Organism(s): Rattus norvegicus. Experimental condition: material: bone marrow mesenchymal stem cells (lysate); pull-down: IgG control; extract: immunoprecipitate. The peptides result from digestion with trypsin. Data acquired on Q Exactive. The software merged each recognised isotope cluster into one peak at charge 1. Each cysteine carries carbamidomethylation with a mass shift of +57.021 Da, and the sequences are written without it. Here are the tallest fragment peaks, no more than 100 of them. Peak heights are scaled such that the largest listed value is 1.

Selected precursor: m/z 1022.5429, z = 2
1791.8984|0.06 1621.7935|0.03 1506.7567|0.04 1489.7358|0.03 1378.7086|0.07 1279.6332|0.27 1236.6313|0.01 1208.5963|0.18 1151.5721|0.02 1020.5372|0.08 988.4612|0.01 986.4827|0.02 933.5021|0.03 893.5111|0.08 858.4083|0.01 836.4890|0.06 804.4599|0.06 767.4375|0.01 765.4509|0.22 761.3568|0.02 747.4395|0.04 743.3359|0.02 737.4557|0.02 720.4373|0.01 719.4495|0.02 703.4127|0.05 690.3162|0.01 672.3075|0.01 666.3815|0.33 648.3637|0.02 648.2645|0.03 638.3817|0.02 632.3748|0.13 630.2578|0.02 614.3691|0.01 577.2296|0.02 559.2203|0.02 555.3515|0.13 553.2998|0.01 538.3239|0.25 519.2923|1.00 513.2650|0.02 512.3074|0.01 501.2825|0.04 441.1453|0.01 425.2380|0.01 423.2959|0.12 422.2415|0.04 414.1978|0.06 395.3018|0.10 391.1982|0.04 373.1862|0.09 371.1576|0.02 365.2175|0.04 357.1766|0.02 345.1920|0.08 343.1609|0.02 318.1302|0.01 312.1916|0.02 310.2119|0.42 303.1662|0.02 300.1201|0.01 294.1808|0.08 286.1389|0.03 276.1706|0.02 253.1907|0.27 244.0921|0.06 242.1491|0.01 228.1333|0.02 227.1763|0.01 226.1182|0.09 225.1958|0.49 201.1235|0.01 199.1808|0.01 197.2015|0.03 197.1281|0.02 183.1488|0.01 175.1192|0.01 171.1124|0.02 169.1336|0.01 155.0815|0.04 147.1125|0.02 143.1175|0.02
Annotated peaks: 147.1125 is y1, 294.1808 is y2, 365.2175 is y3, 422.2415 is y4, 519.2923 is y5, 632.3748 is y6, 703.4127 is y7, 804.4599 is y8, 933.5021 is y9, 1020.5372 is y10, 1151.5721 is y11, 1208.5963 is y12, 1279.6332 is y13, 1378.7086 is y14, 1506.7567 is y15, 1621.7935 is y16, 1791.8984 is y18, 253.1907 is b2, 310.2119 is b3, 423.2959 is b4, 538.3239 is b5, 666.3815 is b6, 765.4509 is b7, 836.4890 is b8, 893.5111 is b9, 276.1706 is y2-H2O, 1489.7358 is y15-NH3, 747.4395 is b7-H2O, 225.1958 is a2, 395.3018 is a4, 638.3817 is a6, 737.4557 is a7, 143.1175 is internal IG-CO, 155.0815 is internal PG, 171.1124 is internal IG, 226.1182 is internal PGA, 228.1333 is internal QV, 244.0921 is internal DQ, 286.1389 is internal GLD, 300.1201 is internal SET-H2O, 318.1302 is internal SET, 343.1609 is internal DQV, 357.1766 is internal LDQ, 373.1862 is internal PGAF, 414.1978 is internal GLDQ
Peptide matches:
1. [Delta:H(2)C(2)]-IIGLDQVAGMSETALPGAFK: very likely, 90%
Modified residues: an acetaldehyde adduct on the N-terminus
Precursor error: +0.1 ppm
Backbone bonds with an ion: 18 of 19
Protein match: Myosin-9 (Myh9, Q62812)
Location: 618-637
Species: Rattus norvegicus
Neutral mass: 2043.071 Da
Order taken from the database: I1-I2